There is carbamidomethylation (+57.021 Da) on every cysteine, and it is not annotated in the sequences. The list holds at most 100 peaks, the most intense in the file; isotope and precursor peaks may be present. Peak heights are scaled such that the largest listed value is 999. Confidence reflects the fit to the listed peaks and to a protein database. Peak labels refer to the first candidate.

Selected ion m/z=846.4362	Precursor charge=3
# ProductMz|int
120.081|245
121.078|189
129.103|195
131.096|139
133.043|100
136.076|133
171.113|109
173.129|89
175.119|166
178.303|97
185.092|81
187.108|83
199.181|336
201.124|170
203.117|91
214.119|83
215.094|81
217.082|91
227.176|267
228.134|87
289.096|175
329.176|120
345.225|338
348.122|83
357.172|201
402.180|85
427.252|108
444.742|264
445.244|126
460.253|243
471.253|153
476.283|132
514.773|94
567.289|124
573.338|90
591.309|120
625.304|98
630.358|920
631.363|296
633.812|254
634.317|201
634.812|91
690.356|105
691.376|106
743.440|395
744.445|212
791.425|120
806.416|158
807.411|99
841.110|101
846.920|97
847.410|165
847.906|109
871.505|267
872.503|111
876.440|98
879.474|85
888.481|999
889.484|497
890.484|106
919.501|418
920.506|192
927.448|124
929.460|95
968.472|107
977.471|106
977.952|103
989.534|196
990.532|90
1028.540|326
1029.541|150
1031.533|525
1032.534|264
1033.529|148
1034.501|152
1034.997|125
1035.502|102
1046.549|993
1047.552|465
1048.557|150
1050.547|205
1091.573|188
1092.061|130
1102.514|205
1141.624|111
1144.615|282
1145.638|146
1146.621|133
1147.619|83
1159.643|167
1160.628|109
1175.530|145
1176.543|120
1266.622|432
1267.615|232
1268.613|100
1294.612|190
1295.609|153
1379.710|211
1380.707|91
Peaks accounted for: 630.358: y6, 1031.533: y9, 1266.622: a12, 743.440: y7, 345.225: y3, 199.181: a2, 631.363: y6 M+1, 1144.615: y10, 871.505: y8, 227.176: b2, 1032.534: y9 M+1, 460.253: y4, 1267.615: a12 M+1, 744.445: y7 M+1, 1294.612: b12, 175.119: y1, 1295.609: b12 M+1, 1033.529: y9 M+2, 136.076: immonium Y, 872.503: y8 M+1, 427.252: b4, 691.376: b6, 133.043: immonium C(cam), 1268.613: a12 M+2, 876.440: b8, 573.338: y5, 402.180: int(LCQ)
Possible identities: {"LLAETYGQTTTDVLCQIGLDGLR": 0.99}
Molecular formula: C109H181N29O38S; Calculated monoisotopic mass: 2536.2843 Da; Mass error: +1.0 ppm; Protein match: Protein FREE1 (FREE1, Q9ASS2); Organism: Arabidopsis thaliana; Measured neutral mass: 2536.287 Da

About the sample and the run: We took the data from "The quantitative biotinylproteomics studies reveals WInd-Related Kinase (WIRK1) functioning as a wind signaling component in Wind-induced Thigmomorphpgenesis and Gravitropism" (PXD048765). Source species: Arabidopsis thaliana. Sample conditions: material: aerial parts; treatment: wind 4 m/s for 5 min; genotype: MKK1-TurboID transgenic. Instrument used: Orbitrap Fusion Lumos.